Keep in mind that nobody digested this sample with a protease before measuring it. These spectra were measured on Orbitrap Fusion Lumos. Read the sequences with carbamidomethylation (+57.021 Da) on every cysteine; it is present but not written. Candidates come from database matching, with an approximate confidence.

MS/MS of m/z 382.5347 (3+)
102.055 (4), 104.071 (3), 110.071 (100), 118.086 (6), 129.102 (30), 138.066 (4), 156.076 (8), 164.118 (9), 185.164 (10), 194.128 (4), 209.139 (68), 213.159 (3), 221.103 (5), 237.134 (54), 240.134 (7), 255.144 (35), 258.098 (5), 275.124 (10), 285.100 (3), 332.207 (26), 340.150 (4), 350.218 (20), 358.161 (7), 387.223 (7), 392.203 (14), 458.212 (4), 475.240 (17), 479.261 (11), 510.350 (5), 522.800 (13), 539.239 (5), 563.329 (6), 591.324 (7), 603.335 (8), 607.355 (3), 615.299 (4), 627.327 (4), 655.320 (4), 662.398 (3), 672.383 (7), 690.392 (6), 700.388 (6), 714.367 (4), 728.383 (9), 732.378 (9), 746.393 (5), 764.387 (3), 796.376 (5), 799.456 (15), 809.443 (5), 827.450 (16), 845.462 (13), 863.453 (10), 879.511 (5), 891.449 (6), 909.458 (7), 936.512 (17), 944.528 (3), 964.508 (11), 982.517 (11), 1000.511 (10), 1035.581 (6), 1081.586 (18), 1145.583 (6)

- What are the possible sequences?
  * HVIEKM[Oxidation]HHV (99%)

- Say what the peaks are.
  immonium E = 102.055 | immonium H = 110.071 | y1+ = 118.086 | internal VI-CO = 185.164 | a2+ = 209.139 | internal VI = 213.159 | b2+ = 237.134 | b4++ = 240.134 | y2+ = 255.144 | internal HH = 275.124 | internal M[Oxidation]H = 285.100 | b3-H2O+ = 332.207 | b3+ = 350.218 | y3+ = 392.203 | y4-CH4SO+ = 475.240 | b4+ = 479.261 | y4+ = 539.239 | y5-CH4SO+ = 603.335 | b5+ = 607.355 | b6-CH4SO+ = 690.392 | y6-CH4SO+ = 732.378 | y6+ = 796.376 | b7-CH4SO+ = 827.450 | y7-CH4SO+ = 845.462 | a7+ = 863.453 | b7+ = 891.449 | y7+ = 909.458 | y8-CH4SO+ = 944.528 | b8-CH4SO+ = 964.508 | prec+ = 1145.583

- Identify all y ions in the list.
  y1, y2, y3, y4, y6 and y7.